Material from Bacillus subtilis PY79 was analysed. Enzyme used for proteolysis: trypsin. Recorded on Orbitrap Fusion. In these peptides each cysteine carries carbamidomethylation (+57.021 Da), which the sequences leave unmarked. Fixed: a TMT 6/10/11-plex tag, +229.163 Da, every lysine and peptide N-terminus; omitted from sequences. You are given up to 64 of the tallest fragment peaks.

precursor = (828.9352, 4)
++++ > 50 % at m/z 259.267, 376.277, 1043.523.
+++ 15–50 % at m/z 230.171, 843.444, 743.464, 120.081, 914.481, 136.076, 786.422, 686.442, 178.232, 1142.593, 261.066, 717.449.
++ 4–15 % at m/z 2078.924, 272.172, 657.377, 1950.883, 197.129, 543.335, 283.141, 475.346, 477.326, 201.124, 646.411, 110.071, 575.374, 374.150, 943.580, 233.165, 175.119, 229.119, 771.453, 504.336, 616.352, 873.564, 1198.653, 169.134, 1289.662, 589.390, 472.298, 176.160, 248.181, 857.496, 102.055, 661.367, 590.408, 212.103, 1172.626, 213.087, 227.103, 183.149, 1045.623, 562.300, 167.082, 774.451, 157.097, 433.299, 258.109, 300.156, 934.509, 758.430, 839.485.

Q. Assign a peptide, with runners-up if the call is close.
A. ELANEGAEVFIFTDIATDGM[Oxidation]LSGPNVK (almost certain)

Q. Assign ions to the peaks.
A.
102.055  E immonium
120.081  F immonium
201.124  int LS
212.103  int PN
229.119  int EV
230.171  tag ion
258.109  int EGA
300.156  int AEV
376.277  y1
472.298  b2
475.346  y2
543.335  b3
589.390  y3
657.377  b4
686.442  y4
743.464  y5
758.430  a5
786.422  b5
843.444  b6
914.481  b7
943.580  y7
1043.523  b8
1142.593  b9
1289.662  b10

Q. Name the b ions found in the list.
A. b2, b3, b4, b5, b6, b7, b8, b9 and b10.

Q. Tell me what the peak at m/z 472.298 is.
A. Ion b2 is the peak at m/z 472.298: the first 2 residues (EL), charge 1+.